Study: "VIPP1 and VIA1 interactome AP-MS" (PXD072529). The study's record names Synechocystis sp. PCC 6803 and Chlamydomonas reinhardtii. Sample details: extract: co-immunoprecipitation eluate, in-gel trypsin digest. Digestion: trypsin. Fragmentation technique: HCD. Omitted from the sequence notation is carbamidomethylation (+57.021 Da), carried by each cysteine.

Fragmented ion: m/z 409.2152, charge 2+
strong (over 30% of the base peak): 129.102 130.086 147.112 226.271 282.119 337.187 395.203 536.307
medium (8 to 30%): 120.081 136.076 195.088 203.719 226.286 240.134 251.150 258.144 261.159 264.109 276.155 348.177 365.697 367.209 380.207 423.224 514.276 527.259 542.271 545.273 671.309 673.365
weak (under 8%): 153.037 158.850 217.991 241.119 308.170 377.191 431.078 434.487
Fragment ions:
ion	m/z
b3	282.119
y1-H2O	129.102
y1-NH3	130.086
y1	147.112
y5²⁺	337.187
y4	536.307
b4	395.203
y3	423.224
internal GH	195.088
b5	542.271
y6²⁺	365.697
y2-H2O	258.144
internal HLFE	527.259
b3-H2O	264.109
internal HL	251.150
y2	276.155
a4	367.209
imm. F	120.081
b6	671.309
a5	514.276
y5	673.365
internal LF	261.159
internal GHL	308.170
b4-H2O	377.191
Sequence: SGHLFEK
ID confidence: 0.99
Precursor mass error: +3.5 ppm | Intensity explained: 79% | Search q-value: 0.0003 | Protein: Pre-mRNA-processing factor 19 (CHLRE_02g073650v5, A8I9S6) | Protein positions: 19-25 | Taxon: Chlamydomonas reinhardtii | Order taken from the database: none